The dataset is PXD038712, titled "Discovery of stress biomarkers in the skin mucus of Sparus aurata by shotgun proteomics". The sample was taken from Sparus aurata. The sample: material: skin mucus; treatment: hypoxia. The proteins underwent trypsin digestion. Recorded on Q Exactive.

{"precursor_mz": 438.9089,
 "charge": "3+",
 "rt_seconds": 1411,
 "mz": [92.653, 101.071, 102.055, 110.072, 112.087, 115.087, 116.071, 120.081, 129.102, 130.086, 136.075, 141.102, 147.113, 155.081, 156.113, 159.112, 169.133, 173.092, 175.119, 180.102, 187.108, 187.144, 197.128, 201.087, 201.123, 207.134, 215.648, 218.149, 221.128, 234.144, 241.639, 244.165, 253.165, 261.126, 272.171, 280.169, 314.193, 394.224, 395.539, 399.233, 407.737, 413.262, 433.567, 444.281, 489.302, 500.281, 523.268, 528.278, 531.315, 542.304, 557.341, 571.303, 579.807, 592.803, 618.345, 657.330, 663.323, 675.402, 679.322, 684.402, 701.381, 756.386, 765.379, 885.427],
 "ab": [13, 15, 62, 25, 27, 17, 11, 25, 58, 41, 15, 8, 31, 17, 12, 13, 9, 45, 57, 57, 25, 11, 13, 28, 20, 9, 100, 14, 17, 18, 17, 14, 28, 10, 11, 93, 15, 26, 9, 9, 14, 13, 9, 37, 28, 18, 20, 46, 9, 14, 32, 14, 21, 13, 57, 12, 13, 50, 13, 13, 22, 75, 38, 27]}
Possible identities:
1. LREELDEVRR (very strong)
Calculated monoisotopic mass: 1313.7052 Da; Explained intensity: 40%; Backbone bonds with an ion: 6 of 9; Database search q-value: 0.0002; Protein match: Periplakin (PPL, A0A671V0I1); Organism: Sparus aurata
Fragment ions: 102.055 immonium E | 112.087 immonium R-NH3 | 175.119 y1 | 207.134 y3-NH3²⁺ | 215.648 y3²⁺ | 253.165 b2-NH3 | 280.169 y4²⁺ | 314.193 y2-NH3 | 394.224 y6²⁺ | 399.233 b3 | 413.262 y3-NH3 | 500.281 a4 | 523.268 y8²⁺ | 528.278 b4 | 542.304 y4-NH3 | 592.803 y9-NH3²⁺ | 657.330 y5-NH3 | 756.386 b6 | 885.427 b7